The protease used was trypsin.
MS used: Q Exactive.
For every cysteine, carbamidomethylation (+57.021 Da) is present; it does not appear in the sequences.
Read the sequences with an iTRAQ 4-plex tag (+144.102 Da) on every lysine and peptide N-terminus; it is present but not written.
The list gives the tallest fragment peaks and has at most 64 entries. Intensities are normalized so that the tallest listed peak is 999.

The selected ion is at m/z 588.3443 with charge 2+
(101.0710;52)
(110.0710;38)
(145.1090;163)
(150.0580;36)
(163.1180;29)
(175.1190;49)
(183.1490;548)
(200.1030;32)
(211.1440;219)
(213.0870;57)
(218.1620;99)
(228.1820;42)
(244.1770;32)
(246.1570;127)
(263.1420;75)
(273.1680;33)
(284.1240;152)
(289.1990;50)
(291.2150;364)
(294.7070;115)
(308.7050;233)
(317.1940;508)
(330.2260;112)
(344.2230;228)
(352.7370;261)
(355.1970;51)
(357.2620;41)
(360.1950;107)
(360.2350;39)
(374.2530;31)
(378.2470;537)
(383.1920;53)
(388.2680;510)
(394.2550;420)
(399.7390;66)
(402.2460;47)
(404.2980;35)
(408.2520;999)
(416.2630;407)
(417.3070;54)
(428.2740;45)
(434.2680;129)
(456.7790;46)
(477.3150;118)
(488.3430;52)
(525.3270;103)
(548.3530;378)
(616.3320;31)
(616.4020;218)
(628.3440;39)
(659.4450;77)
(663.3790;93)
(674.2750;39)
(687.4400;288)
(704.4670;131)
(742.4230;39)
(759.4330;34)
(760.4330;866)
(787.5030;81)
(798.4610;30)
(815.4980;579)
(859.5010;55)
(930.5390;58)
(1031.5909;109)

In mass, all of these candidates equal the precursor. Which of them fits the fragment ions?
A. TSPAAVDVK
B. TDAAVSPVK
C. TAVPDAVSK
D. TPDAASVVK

C fits best. The counts of b and y ions that match are 3 for A, 5 for B, 12 for C and 3 for D.

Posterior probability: 99%
Peak identities: [(145.1090, "whole tag"), (213.0870, "int(PD)"), (218.1620, "a1"), (246.1570, "b1"), (284.1240, "int(PDA)"), (289.1990, "a2"), (291.2150, "y1"), (317.1940, "b2"), (360.2350, "y2-H2O"), (378.2470, "y2"), (383.1920, "int(AVPD)"), (388.2680, "a3"), (416.2630, "b3"), (477.3150, "y3"), (548.3530, "y4"), (628.3440, "b5"), (663.3790, "y5"), (742.4230, "y6-H2O"), (760.4330, "y6"), (859.5010, "y7"), (930.5390, "y8")]